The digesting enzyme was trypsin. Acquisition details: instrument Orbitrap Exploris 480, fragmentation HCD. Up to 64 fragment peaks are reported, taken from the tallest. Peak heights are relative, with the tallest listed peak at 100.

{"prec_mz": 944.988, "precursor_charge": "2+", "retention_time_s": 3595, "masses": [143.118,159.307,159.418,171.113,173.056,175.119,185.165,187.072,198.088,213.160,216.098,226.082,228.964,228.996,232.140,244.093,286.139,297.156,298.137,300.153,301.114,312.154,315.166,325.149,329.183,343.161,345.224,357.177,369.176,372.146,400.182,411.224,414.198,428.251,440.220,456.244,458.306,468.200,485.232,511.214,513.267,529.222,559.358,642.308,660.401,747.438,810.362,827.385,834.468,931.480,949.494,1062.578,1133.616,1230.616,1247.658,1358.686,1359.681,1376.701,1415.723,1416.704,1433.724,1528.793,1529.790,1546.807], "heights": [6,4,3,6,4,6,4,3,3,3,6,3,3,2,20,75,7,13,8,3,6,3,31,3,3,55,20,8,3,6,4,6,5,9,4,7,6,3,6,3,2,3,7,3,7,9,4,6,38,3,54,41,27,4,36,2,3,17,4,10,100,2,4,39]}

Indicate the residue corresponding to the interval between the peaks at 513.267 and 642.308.
gap=129.041; residue=glutamate (E); residue mass=129.043

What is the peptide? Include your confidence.
GDAVIGENAIDSSTTILGR, probability 0.99

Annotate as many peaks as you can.
internal AV-CO = 143.118, internal AV = 171.113, b2 = 173.056, y1 = 175.119, internal VI-CO = 185.165, internal DA = 187.072, internal VI = 213.160, a3 = 216.098, b3-H2O = 226.082, y2 = 232.140, b3 = 244.093, internal DAV = 286.139, internal IGE = 300.153, internal GEN = 301.114, a4 = 315.166, b4-H2O = 325.149, b4 = 343.161, y3 = 345.224, internal IGEN = 414.198, a5 = 428.251, b5 = 456.244, y4 = 458.306, b6 = 513.267, y5 = 559.358, b7 = 642.308, y6 = 660.401, y7 = 747.438, b9-NH3 = 810.362, b9 = 827.385, y8 = 834.468, y9-H2O = 931.480, y9 = 949.494, y10 = 1062.578, y11 = 1133.616, y12 = 1247.658, y13-H2O = 1358.686, y13-NH3 = 1359.681, y13 = 1376.701, y14-H2O = 1415.723, y14-NH3 = 1416.704, y14 = 1433.724, y15-H2O = 1528.793, y15-NH3 = 1529.790, y15 = 1546.807